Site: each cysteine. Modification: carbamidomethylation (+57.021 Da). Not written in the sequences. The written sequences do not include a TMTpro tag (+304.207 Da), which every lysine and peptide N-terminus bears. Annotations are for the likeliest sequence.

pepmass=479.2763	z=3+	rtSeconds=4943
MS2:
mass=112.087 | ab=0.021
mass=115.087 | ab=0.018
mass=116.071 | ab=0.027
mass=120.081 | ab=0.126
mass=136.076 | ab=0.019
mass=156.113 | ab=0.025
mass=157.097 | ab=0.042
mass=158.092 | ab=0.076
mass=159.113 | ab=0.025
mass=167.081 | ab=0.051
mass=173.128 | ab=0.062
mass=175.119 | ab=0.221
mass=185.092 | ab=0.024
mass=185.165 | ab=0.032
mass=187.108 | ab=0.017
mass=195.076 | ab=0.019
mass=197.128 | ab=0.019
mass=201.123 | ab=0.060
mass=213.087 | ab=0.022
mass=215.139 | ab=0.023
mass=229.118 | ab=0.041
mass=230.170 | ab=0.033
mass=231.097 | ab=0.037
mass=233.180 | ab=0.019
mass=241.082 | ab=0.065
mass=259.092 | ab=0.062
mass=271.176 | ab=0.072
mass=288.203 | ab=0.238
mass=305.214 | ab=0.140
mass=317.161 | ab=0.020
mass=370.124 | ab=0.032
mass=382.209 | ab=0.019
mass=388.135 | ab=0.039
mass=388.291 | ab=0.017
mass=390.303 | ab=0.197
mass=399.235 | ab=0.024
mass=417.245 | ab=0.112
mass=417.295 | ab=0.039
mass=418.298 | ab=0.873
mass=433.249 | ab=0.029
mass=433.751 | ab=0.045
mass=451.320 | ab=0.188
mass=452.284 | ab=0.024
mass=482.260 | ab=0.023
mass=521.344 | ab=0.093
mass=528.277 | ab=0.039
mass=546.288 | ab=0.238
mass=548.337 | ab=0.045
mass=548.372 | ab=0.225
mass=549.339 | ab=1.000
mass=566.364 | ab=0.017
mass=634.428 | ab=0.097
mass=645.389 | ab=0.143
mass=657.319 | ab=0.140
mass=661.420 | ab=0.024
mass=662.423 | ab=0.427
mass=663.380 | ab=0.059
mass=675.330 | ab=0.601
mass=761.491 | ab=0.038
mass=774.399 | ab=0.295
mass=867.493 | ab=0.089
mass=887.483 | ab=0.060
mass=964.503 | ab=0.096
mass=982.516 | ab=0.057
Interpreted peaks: immonium R-NH3 112.087, y1-NH3 158.092, y1 175.119, internal VE-CO 201.123, internal VE 229.118, internal EE-CO 231.097, internal EE-H2O 241.082, internal EE 259.092, y2-NH3 271.176, y2 288.203, tag ion 305.214, internal EEE-H2O 370.124, internal EEE 388.135, a1 390.303, y3-H2O 399.235, y3 417.245, b1 418.298, a2 521.344, y4-H2O 528.277, y4 546.288, b2 549.339, a3 634.428, y5-H2O 657.319, b3 662.423, y5 675.330, b4 761.491, y6 774.399, y7 887.483
Best match: LMLVEEELR (confidence 99%)
Modified residues: only the fixed ones; Bond coverage: 8 of 8; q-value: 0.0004; From protein: Ras/Rap GTPase-activating protein SynGAP (Syngap1, Q9QUH6); Protein's organism: Rattus norvegicus; Residues the ladder does not order: none

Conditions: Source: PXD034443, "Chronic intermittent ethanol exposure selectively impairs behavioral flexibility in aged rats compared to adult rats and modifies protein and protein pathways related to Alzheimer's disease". Sample source (organism): Rattus norvegicus. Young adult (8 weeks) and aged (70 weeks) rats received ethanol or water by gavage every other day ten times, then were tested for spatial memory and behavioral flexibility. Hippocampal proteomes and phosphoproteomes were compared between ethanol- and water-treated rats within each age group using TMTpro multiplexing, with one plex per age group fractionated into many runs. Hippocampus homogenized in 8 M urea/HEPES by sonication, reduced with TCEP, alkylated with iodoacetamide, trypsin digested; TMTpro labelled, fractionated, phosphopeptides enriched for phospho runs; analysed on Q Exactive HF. Recorded for this sample: material: hippocampus; time: young adult (8 weeks old at start); tmt mix: ethanol gavage and water gavage rats; fraction: 23. The protein sample was treated with trypsin for digestion. The experiment used Q Exactive HF as its mass spectrometer.